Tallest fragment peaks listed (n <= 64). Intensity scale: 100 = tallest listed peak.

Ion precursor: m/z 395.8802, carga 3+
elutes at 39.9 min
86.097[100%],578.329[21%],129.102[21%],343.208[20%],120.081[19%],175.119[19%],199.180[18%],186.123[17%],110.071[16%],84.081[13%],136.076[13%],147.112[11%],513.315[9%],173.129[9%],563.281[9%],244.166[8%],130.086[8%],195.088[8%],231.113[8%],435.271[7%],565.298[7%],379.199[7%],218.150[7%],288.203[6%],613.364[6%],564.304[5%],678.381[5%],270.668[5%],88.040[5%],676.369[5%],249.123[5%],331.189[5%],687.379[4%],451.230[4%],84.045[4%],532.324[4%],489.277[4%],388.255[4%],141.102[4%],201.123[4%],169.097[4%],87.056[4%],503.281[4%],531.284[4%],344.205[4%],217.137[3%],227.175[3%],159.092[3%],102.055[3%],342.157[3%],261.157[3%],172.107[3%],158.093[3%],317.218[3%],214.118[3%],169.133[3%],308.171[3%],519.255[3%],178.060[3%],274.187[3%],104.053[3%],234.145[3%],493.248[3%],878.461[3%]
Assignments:
  147.112 y1 +K
  218.150 y2 +A
  317.218 y3 +V
  388.255 y4 +A
  503.281 y5 +D
  878.461 y8 +FLD
  308.171 b3 +IGH
  129.102 y1-H2O
  130.086 y1-NH3
  201.123 y2-NH3
  342.157 internal-GHF
  84.081 immonium K-NH3
  86.097 immonium L/I
  88.040 immonium D
  110.071 immonium H
  120.081 immonium F
Top candidate: IGHFLDDAVAK [0.99]
Modified residues: none
Elemental formula: C54H84N14O16
Calculated monoisotopic mass: 1184.6190 Da
Error: -0.2 ppm
Cleavages seen: 6 of 10
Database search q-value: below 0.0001
Observed mass: 1184.619 Da
Residues the ladder does not order: I1-H3, F4-D6

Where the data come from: Sampled organism(s): Maribacter sp. MAR_2009_72. The sample: strain: MAR_2009_72 (DSM 29384); material: cells; medium: HaHa_100V with 0.3 g/L casamino acids; treatment: galactose; dose: 2 g/L; time: harvest at OD600 0.25. Digestion of the proteins employed trypsin. Run on Q Exactive HF, fragmented with HCD.